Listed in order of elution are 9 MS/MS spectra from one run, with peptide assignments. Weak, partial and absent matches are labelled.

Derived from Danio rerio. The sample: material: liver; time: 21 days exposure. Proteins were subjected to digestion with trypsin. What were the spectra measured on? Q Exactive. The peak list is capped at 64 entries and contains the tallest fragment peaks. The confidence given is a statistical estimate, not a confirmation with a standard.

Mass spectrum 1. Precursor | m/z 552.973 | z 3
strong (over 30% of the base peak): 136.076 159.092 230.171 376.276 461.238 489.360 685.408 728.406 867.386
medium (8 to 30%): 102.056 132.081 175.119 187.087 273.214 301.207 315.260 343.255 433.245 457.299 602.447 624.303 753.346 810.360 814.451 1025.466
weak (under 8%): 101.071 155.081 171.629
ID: [+229.1629]-AC[+57.0215]YEGGWLIK[+229.1629] isolated at M+2 (high)
Molecular formula: C71[13C]8H121N15[15N]2O19S
What each peak is: 159.092 imm. W, 376.276 y1, 489.360 y2, 230.171 tag ion, 867.386 b6, 461.238 b2, 136.076 imm. Y, 624.303 b3, 602.447 y3, 753.346 b4, 810.360 b5, 301.207 b1, 102.056 imm. E, 433.245 a2, 273.214 a1

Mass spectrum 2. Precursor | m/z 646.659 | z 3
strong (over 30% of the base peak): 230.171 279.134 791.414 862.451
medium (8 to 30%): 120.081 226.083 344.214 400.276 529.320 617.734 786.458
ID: [+229.1629]-GIEFDAVAVNEEGVPY (fairly high)
Molecular formula: C85[13C]4H133N18[15N]O29
What each peak is: 862.451 b6, 791.414 b5, 279.134 y2, 230.171 tag ion, 529.320 b3, 400.276 b2, 120.081 imm. F

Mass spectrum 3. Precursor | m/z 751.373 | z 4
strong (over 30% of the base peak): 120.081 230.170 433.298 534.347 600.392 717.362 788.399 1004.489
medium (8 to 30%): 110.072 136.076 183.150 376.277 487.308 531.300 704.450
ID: [+229.1629]-TAEEGAFSPIYC[+57.0215]AVAEENEGITGK[+229.1629] isolated at M+1 (fairly high)
Molecular formula: C125[13C]8H207N29[15N]2O45S
What each peak is: 534.347 y3, 120.081 imm. F, 717.362 b5, 788.399 b6, 433.298 y2, 230.170 tag ion, 1004.489 b8-H2O, 376.277 y1, 704.450 y5, 136.076 imm. Y, 531.300 b3

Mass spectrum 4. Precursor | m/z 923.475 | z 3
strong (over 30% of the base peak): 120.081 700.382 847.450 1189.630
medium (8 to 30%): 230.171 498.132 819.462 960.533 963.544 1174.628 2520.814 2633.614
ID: [+229.1629]-LNENFLVDFGAEPEGPALAHELR isolated at M+1 (fairly high)
Molecular formula: C122[13C]4H192N31[15N]O38
What each peak is: 847.450 b5, 700.382 b4, 120.081 imm. F, 1189.630 y11, 1174.628 b8, 960.533 b6, 963.544 y9, 230.171 tag ion

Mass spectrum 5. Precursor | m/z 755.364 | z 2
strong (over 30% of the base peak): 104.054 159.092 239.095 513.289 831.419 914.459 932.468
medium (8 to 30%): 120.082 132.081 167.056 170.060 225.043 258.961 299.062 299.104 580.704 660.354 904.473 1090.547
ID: [+229.1629]-PADFNGTWEML (medium)
What each peak is: 159.092 imm. W, 513.289 b3, 914.459 b7-H2O, 932.468 b7, 831.419 b6, 104.054 imm. M, 660.354 b4, 904.473 a7, 120.082 imm. F

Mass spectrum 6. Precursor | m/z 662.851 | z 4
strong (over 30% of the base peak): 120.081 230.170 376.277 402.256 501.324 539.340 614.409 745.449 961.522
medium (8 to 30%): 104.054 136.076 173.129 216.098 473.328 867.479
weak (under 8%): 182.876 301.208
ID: [+229.1629]-ATVLMTDINEFNTVNDVYK[+229.1629] isolated at M+3 (fairly high)
Molecular formula: C112[13C]8H191N25[15N]2O37S
What each peak is: 614.409 b4, 539.340 y2, 501.324 b3, 376.277 y1, 402.256 b2, 230.170 tag ion, 961.522 b7, 120.081 imm. F, 745.449 b5, 104.054 imm. M, 867.479 y5, 136.076 imm. Y, 216.098 internal NT, 473.328 a3, 301.208 b1

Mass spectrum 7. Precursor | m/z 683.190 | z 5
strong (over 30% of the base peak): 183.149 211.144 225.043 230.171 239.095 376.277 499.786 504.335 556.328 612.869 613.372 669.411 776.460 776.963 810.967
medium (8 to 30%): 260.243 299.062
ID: [+229.1629]-K[+229.1629]HNC[+57.0215]LLLVDSVASLGAAPLLMDQQK[+229.1629] isolated at M+3 (fairly high)
Molecular formula: C142[13C]12H261N36[15N]3O42S2
What each peak is: 613.372 b6++ isotope, 376.277 y1, 669.411 b7++, 612.869 b6++, 810.967 b10-H2O++, 776.963 b9++ isotope, 504.335 y2, 556.328 b5++, 211.144 internal PL, 230.171 tag ion, 499.786 b4++, 183.149 internal PL-CO, 776.460 b9++

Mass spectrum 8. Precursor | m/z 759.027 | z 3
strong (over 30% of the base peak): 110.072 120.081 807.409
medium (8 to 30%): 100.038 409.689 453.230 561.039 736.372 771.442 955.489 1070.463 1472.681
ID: [+229.1629]-EEFTAFLHPEEFDFMR isolated at M+1 (fairly high)
Molecular formula: C103[13C]4H149N22[15N]O30S
What each peak is: 110.072 imm. H, 807.409 b5, 120.081 imm. F, 1070.463 y8, 736.372 b4, 453.230 y3

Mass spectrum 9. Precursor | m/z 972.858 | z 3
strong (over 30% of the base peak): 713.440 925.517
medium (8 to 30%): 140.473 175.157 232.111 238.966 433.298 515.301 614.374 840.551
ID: [+229.1629]-DLGVVPDIESLLGEGTVDTNDLGK[+229.1629] isolated at M+2 (low)
What each peak is: 713.440 b5, 925.517 b7, 433.298 y2, 614.374 b4, 515.301 b3